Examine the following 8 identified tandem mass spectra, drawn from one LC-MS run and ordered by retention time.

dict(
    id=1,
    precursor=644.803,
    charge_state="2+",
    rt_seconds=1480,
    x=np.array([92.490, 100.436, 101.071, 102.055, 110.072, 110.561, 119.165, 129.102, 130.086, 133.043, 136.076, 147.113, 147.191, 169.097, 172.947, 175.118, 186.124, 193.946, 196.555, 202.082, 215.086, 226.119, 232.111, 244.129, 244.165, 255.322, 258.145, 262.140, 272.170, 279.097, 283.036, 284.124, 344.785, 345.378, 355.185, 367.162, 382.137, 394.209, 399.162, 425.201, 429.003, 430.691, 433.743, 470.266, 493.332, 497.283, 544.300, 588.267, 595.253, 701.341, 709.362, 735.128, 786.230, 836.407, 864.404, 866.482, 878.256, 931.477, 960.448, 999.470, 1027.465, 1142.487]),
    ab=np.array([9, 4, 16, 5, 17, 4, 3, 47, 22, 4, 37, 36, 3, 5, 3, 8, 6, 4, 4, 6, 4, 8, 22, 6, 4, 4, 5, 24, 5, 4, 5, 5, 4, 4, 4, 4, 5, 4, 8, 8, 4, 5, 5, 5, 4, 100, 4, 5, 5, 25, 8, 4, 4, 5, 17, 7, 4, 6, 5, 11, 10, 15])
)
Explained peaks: 147.113 y1; 262.140 y2; 425.201 y3; 588.267 y4; 701.341 b6; 864.404 b7; 1027.465 b8; 1142.487 b9; 129.102 y1-H2O; 130.086 y1-NH3; 244.129 y2-H2O; 133.043 a1; 232.111 a2; 836.407 a7; 999.470 a8; 102.055 imm(E); 136.076 imm(Y)
Assignment: C[Carbamidomethyl]VGRVEYYDK
Confidence in the match: 90%

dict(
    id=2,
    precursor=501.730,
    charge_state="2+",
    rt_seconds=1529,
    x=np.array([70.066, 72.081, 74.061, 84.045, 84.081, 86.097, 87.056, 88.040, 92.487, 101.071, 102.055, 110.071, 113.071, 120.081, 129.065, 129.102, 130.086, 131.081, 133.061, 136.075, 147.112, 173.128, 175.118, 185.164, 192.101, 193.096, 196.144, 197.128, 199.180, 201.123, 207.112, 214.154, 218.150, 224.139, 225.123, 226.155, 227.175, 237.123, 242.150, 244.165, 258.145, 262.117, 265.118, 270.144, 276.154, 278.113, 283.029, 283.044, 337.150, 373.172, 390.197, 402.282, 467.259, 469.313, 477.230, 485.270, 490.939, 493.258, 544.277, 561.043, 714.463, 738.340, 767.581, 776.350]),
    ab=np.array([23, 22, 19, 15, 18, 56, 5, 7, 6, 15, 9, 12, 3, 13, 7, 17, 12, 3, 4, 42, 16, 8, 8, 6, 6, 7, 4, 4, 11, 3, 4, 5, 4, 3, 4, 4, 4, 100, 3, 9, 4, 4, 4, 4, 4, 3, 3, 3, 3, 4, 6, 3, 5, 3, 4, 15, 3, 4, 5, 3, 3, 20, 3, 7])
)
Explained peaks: 147.112 y1; 276.154 y2; 390.197 y3; 477.230 y4; 738.340 y7; 265.118 b2; 129.102 y1-H2O; 130.086 y1-NH3; 258.145 y2-H2O; 373.172 y3-NH3; 74.061 a1; 237.123 a2; 262.117 int(GGF); 278.113 int(YGG); 84.045 imm(E-H2O); 84.081 imm(K-NH3); 87.056 imm(N); 102.055 imm(E); 120.081 imm(F); 136.075 imm(Y)
Assignment: TYGGFSNEK
Confidence in the match: 99%

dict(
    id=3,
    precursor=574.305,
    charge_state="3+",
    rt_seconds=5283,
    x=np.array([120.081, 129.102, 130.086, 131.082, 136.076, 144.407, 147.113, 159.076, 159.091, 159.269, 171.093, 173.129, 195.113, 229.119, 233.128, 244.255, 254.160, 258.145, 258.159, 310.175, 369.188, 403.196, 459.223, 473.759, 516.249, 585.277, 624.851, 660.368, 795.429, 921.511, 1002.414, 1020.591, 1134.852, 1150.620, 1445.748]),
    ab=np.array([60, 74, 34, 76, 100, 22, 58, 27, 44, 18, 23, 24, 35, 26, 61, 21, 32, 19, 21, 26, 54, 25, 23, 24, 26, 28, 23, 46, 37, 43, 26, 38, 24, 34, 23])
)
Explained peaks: 147.113 y1; 310.175 y2; 921.511 y8; 1020.591 y9; 624.851 y11++; 159.076 b2; 129.102 y1-H2O; 130.086 y1-NH3; 131.082 a2; 136.076 imm(Y); 159.091 imm(W)
Assignment: SAQWVEVVGRDAIYK
Confidence in the match: 90%

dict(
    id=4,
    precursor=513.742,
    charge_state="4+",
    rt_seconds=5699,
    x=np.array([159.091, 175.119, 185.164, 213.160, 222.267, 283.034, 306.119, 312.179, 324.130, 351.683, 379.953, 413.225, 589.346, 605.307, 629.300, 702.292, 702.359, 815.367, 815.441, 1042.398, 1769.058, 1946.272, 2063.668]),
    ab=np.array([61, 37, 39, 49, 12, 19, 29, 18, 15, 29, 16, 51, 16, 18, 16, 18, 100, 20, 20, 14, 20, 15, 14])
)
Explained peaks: 175.119 y1; 312.179 y2; 413.225 y3; 324.130 b3; 702.292 b7; 815.367 b8; 702.359 y11-H2O++; 306.119 b3-H2O; 159.091 imm(W)
Assignment: EGHYGSALHVWDWTTHR
Confidence in the match: 90%

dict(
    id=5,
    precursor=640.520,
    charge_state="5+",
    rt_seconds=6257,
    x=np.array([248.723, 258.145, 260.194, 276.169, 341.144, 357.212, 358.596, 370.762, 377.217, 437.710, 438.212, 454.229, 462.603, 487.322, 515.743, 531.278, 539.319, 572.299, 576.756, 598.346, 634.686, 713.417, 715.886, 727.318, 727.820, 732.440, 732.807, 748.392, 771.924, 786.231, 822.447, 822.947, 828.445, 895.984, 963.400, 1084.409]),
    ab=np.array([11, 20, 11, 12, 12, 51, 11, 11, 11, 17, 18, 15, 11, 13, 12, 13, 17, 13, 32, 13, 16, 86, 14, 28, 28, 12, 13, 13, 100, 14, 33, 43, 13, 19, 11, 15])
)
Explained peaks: 260.194 y2; 487.322 y4; 713.417 y6; 357.212 y6++; 828.445 y7; 258.145 b3; 437.710 b8++; 576.756 b10++; 727.318 b13++; 341.144 int(PEN); 454.229 int(PENL); 438.212 b8++ isotope; 727.820 b13++ isotope
Assignment: TGVIDHHNYDVSDPGEHTLIVADPENLLK
Confidence in the match: 90%

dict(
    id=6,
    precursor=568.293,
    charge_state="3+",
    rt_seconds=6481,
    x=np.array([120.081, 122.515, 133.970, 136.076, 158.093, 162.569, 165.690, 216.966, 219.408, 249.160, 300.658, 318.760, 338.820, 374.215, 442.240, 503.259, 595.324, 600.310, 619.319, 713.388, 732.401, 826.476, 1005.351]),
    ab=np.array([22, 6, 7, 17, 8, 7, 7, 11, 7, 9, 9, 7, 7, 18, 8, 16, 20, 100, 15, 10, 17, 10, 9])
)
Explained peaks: 374.215 y3; 503.259 y4; 600.310 y5; 300.658 y5++; 713.388 y6; 826.476 y7; 158.093 y1-NH3; 249.160 a2; 136.076 imm(Y)
Assignment: IYGADDIELLPEAQR
Confidence in the match: 90%

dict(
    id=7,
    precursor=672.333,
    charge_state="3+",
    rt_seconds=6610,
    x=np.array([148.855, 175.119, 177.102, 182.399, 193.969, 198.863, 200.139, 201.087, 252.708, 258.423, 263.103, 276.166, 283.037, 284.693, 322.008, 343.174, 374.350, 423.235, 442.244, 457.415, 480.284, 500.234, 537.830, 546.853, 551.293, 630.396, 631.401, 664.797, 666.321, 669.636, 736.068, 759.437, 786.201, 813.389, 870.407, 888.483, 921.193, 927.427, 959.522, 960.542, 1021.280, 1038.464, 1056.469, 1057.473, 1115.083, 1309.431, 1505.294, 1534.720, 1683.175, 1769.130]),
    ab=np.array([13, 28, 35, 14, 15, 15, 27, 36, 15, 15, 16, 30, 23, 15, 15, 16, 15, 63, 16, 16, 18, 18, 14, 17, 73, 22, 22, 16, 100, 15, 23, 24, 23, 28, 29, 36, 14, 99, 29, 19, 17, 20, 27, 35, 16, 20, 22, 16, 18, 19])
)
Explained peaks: 175.119 y1; 276.166 y2; 423.235 y3; 551.293 y4; 666.321 y5; 813.389 y6; 870.407 y7; 927.427 y8; 1056.469 y9; 630.396 b5; 759.437 b6; 888.483 b7; 959.522 b8; 1038.464 y9-H2O; 201.087 int(EA); 263.103 int(FD); 500.234 int(QLEE); 1057.473 y9 isotope
Assignment: KLFQLEEAEGGFDQFTR
Confidence in the match: 99%

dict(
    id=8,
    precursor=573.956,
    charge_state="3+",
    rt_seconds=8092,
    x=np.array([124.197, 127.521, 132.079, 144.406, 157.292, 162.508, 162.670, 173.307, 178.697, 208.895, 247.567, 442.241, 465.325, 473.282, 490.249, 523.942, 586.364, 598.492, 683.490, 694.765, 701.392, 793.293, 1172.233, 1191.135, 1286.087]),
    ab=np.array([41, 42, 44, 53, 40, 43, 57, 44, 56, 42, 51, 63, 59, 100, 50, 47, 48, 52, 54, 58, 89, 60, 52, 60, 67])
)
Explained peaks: 473.282 y4; 586.364 y5; 701.392 y6; 793.293 b8
Assignment: GFGTDEDAIIDIVAQR
Confidence in the match: 90%

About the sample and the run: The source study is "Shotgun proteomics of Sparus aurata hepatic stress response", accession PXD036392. Sample source (organism): Sparus aurata. Recorded for this sample: material: liver; trial: overcrowding; time: 54 days. The protease here was trypsin. Which instrument? Q Exactive.